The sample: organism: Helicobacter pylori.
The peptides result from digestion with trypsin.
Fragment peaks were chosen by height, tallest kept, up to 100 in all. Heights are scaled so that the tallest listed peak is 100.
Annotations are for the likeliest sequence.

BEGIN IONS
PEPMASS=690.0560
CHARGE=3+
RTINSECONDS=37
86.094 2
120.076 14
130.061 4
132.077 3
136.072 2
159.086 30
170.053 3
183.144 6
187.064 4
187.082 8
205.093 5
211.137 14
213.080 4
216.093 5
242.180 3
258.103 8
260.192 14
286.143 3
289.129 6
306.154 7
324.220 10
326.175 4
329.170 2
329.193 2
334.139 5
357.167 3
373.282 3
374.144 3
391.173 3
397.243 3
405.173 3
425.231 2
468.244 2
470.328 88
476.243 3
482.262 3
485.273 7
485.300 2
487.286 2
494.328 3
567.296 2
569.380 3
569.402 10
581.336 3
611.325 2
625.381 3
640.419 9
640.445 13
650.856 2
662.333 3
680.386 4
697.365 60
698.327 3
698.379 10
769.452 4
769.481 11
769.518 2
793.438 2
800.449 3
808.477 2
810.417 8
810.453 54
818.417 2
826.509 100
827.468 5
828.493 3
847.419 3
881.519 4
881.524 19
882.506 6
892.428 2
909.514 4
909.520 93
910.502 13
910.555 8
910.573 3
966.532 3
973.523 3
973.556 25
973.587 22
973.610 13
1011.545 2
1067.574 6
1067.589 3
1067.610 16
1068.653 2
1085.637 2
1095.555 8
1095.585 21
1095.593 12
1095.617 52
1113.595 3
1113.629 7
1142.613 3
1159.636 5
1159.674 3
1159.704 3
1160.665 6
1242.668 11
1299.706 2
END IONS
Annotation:
86.094	imm L/I
260.192	y2
334.139	int FGE
373.282	y3
391.173	int WFG
405.173	int FGEA
470.328	y4
485.273	b4
487.286	y9++
569.402	y5
640.445	y6
697.365	b6
769.481	y7
808.477	y8-H2O
810.453	b7
826.509	y8
881.519	a8
909.514	b8
973.556	y9
1095.593	b9
1142.613	y10-NH3
1159.636	y10
1242.668	b10
1299.706	b11
Peptide: SQLRPDIVWFGEAVPLLK (very high)
Modified residues: none
Molecular formula: C98H154N24O25
Calculated monoisotopic mass: 2067.1517 Da
Mass error: -2.7 ppm
Explained intensity: 44%
Bond coverage: 12 of 17
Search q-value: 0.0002
Protein match: NAD-dependent protein deacylase (cobB, O25849)
Residues: 136-153
Organism: Helicobacter pylori
Measured neutral mass: 2067.146 Da
Stretches of unproven order: S1-R4, P5-D6, L17-K18